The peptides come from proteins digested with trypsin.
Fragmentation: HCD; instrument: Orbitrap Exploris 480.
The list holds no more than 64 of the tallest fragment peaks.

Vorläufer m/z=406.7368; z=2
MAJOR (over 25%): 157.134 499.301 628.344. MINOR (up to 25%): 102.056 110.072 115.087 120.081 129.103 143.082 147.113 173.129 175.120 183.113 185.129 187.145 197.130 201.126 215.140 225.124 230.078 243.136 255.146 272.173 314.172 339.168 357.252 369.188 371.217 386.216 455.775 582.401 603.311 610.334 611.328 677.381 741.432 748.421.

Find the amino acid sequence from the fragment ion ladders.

The precursor m/z of 406.7368 at charge 2+ translates to a neutral mass of 811.459 Da.

y ladder as read from the C-terminus, with water plus a proton (19.018) as the base:
y1 175.120: +156.102 = R
y2 272.173: +97.053 = P
y3 386.216: +114.043 = N
y4 499.301: +113.085 = L/I
y5 628.344: +129.043 = E
y6 741.432: +113.088 = L/I
From the final y ion to the full peptide (MH+): 71.03 = A

Take a proton (1.007) as the start and read the b series from the N-terminus:
b2 185.129: +184.122 = a gap, perhaps A + L/I
b3 314.172: +129.043 = E

Match: AIELNPR, calculated mass 811.455 Da. The mass differences alone cannot distinguish L from I.

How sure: 99%
Annotation:
y1 +R: 175.120
y2 +P: 272.173
y3 +N: 386.216
y4 +L: 499.301
y5 +E: 628.344
y6 +I: 741.432
y6²⁺: 371.217
b2 +AI: 185.129
b3 +E: 314.172
y2-NH3: 255.146
y3-NH3: 369.188
y5-H2O: 610.334
a2: 157.134
internal IE-CO: 215.140
internal IE-H2O: 225.124
internal IE: 243.136
immonium E: 102.056